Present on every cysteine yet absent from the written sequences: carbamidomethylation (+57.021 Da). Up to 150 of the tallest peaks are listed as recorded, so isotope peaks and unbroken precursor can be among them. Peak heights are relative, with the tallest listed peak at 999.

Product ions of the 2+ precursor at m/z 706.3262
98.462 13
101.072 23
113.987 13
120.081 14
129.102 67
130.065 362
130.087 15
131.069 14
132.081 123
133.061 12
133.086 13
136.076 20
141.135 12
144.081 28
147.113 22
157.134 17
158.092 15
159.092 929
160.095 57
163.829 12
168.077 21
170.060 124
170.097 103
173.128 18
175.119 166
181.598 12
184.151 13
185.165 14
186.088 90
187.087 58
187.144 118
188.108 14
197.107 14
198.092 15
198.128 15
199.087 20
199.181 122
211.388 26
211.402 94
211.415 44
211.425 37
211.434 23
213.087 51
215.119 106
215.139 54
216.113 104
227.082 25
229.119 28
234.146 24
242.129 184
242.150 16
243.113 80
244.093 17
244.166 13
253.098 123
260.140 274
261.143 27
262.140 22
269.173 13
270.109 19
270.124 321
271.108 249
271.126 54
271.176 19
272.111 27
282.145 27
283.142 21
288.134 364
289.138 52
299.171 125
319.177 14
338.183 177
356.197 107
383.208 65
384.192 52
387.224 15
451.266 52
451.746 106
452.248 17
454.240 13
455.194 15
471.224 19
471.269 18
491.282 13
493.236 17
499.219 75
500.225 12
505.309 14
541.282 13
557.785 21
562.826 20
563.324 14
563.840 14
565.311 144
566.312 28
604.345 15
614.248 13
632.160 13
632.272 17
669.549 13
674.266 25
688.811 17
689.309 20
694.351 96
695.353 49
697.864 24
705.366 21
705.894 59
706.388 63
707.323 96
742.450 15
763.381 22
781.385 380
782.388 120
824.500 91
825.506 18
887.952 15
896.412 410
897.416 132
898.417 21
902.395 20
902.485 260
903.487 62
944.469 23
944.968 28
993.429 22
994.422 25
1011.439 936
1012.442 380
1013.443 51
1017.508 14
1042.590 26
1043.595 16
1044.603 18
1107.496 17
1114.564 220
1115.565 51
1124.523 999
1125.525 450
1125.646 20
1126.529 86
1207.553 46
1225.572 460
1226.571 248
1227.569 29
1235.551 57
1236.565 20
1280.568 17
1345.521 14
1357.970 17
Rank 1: WTIDDSENLYR
Confidence in the match: very high
Other contenders: none
Modified residues: none
Mass error: -2.6 ppm
Explained intensity: 62%
Bond coverage: 10 of 10
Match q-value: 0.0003
From protein: Biosynthetic arginine decarboxylase 1 (speA1, P74576)
Position in protein: 45-55
Protein's organism: Synechocystis sp.
Measured neutral mass: 1410.638 Da
Peak identities: 175.119 = y1 | 338.183 = y2 | 451.266 = y3 | 565.311 = y4 | 694.351 = y5 | 781.385 = y6 | 896.412 = y7 | 1011.439 = y8 | 1124.523 = y9 | 1225.572 = y10 | 288.134 = b2 | 158.092 = y1-NH3 | 763.381 = y6-H2O | 993.429 = y8-H2O | 994.422 = y8-NH3 | 1107.496 = y9-NH3 | 1207.553 = y10-H2O | 270.124 = b2-H2O | 383.208 = b3-H2O | 260.140 = a2 | 187.144 = int. TI-CO | 215.139 = int. TI | 229.119 = int. ID | 244.093 = int. EN | 136.076 = immonium Y | 159.092 = immonium W | 160.095 = immonium W isotope | 261.143 = a2 isotope | 271.126 = b2-H2O isotope | 289.138 = b2 isotope | 566.312 = y4 isotope | 695.353 = y5 isotope | 782.388 = y6 isotope | 897.416 = y7 isotope | 898.417 = y7 2nd isotope | 1012.442 = y8 isotope | 1013.443 = y8 2nd isotope | 1125.525 = y9 isotope | 1126.529 = y9 2nd isotope | 1226.571 = y10 isotope | 1227.569 = y10 2nd isotope

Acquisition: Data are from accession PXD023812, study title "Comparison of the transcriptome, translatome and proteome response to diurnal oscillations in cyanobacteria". The sample is from Synechocystis sp. PCC 6803 substr. GT-I. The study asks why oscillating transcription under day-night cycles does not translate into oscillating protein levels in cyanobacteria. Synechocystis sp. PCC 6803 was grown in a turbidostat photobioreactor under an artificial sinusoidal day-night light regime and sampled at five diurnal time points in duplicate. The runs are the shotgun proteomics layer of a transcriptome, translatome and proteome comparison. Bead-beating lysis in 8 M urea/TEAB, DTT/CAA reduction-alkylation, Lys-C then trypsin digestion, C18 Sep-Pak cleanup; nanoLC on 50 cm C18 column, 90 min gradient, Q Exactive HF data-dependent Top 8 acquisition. Sample details: strain: PCC 6803 substrain GT-I; material: cells; medium: BG-11; setting: turbidostat photobioreactor, artificial day-night light regime, 7% CO2. Protease for the digest: trypsin. The measurements used Q Exactive HF as the mass spectrometer and HCD for fragmentation.